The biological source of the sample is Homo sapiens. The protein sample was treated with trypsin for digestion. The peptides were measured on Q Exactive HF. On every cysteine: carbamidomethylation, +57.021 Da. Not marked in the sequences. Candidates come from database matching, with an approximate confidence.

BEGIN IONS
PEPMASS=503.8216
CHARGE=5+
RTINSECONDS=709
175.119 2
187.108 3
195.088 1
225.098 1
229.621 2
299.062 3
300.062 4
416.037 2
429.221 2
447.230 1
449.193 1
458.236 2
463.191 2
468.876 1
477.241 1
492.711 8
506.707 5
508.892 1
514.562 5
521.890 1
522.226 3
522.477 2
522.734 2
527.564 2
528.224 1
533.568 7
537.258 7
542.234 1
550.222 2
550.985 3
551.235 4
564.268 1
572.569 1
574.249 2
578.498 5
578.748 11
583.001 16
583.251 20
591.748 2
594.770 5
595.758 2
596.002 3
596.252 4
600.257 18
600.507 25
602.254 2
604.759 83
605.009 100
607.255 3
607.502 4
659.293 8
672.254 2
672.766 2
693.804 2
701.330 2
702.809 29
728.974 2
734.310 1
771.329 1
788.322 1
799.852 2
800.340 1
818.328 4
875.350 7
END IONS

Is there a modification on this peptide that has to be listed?
The answer is no.

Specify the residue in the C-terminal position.
That is arginine (R).

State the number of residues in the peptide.
Residues: 23.

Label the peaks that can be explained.
y1 = 175.119; b2 = 187.108; y8++ = 429.221; y13+++ = 468.876; y5 = 477.241; y14+++ = 514.562; y15+++ = 533.568; y10++ = 537.258; y6 = 564.268; y11++ = 594.770; y12++ = 659.293; y13-H2O++ = 693.804; y13++ = 702.809; y20+++ = 734.310; y15++ = 799.852

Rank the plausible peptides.
VSQDRDSEGHSEDSERHSGSASR
Chance of being right: 0.99
Alternatives: none

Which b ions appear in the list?
b2.